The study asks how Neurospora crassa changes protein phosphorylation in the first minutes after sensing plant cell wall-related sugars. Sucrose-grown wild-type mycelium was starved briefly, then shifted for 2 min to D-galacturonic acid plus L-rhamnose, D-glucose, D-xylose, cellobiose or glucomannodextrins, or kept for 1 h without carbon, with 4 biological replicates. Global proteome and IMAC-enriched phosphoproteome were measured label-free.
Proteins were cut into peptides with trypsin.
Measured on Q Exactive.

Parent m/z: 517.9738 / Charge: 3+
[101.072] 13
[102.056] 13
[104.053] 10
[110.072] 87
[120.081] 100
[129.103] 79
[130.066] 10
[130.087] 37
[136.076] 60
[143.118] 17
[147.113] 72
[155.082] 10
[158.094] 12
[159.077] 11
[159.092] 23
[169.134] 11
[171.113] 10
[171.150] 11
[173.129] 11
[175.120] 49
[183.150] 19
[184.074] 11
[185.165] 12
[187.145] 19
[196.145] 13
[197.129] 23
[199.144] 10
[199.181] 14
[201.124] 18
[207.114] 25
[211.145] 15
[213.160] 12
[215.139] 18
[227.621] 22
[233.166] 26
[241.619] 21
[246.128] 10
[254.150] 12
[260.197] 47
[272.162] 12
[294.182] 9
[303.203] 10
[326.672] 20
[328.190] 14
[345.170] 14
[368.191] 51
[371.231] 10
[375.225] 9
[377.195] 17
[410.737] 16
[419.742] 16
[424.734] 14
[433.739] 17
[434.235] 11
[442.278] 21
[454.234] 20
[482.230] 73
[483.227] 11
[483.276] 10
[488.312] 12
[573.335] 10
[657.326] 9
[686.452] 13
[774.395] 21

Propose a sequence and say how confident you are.
* RMGHLGTIVVLDIK [very high]

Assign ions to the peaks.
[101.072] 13 unknown
[102.056] 13 unknown
[104.053] 10 M immonium
[110.072] 87 H immonium
[120.081] 100 unknown
[129.103] 79 y_1-H2O
[130.066] 10 unknown
[130.087] 37 y_1-NH3
[136.076] 60 unknown
[143.118] 17 unknown
[147.113] 72 y_1
[155.082] 10 unknown
[158.094] 12 unknown
[159.077] 11 unknown
[159.092] 23 unknown
[169.134] 11 unknown
[171.113] 10 unknown
[171.150] 11 unknown
[173.129] 11 unknown
[175.120] 49 unknown
[183.150] 19 unknown
[184.074] 11 unknown
[185.165] 12 unknown
[187.145] 19 unknown
[196.145] 13 unknown
[197.129] 23 unknown
[199.144] 10 unknown
[199.181] 14 unknown
[201.124] 18 unknown
[207.114] 25 unknown
[211.145] 15 unknown
[213.160] 12 unknown
[215.139] 18 unknown
[227.621] 22 unknown
[233.166] 26 unknown
[241.619] 21 b_4^2
[246.128] 10 unknown
[254.150] 12 int. LGT-H2O
[260.197] 47 y_2
[272.162] 12 int. LGT
[294.182] 9 unknown
[303.203] 10 unknown
[326.672] 20 b_6^2
[328.190] 14 int. VLD
[345.170] 14 b_3
[368.191] 51 b_7-H2O^2
[371.231] 10 int. GTIV
[375.225] 9 y_3
[377.195] 17 b_7^2
[410.737] 16 unknown
[419.742] 16 unknown
[424.734] 14 b_8-H2O^2
[433.739] 17 b_8^2
[434.235] 11 unknown
[442.278] 21 y_8-NH3^2
[454.234] 20 a_4
[482.230] 73 b_4
[483.227] 11 unknown
[483.276] 10 b_9^2
[488.312] 12 y_4
[573.335] 10 unknown
[657.326] 9 unknown
[686.452] 13 y_6
[774.395] 21 unknown

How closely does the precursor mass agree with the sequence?
theoretical_mz=517.9728; error=+1.9 ppm.

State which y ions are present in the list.
y1, y2, y3, y4 and y6.

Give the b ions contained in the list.
b3, b4, b6, b7, b8 and b9.

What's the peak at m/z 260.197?
Ion y_2 is the peak at m/z 260.197: the last 2 residues (IK), charge 1+.